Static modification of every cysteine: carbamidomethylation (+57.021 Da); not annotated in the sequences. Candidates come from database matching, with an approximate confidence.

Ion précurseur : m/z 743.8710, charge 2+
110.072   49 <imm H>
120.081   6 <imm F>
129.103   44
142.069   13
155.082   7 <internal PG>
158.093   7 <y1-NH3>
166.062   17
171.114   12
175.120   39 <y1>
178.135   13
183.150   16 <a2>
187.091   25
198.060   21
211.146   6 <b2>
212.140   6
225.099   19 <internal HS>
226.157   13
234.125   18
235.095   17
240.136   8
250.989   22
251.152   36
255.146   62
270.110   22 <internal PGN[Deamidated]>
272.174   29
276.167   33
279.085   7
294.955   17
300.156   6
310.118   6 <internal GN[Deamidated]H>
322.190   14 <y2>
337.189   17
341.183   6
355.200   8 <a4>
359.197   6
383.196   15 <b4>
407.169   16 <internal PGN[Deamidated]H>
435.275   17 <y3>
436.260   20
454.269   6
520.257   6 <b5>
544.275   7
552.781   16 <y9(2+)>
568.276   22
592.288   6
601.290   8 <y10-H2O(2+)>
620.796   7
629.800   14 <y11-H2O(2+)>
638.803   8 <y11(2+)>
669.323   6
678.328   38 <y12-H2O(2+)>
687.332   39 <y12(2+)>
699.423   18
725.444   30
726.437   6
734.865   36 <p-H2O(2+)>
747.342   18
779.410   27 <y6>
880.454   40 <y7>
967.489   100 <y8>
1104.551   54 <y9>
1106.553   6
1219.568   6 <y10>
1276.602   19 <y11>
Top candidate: LPGN[Deamidated]HSTSQEIFR, 0.99
Chemical formula: C64H99N19O22 | Intensity explained: 52% | Protein match: Zinc finger protein 232 (ZNF232, Q9UNY5) | Protein positions: 67-79 | Protein's organism: Homo sapiens | Precursor neutral mass: 1485.727 Da

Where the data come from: The material is from Homo sapiens. The protease here was trypsin. Fragmented by HCD.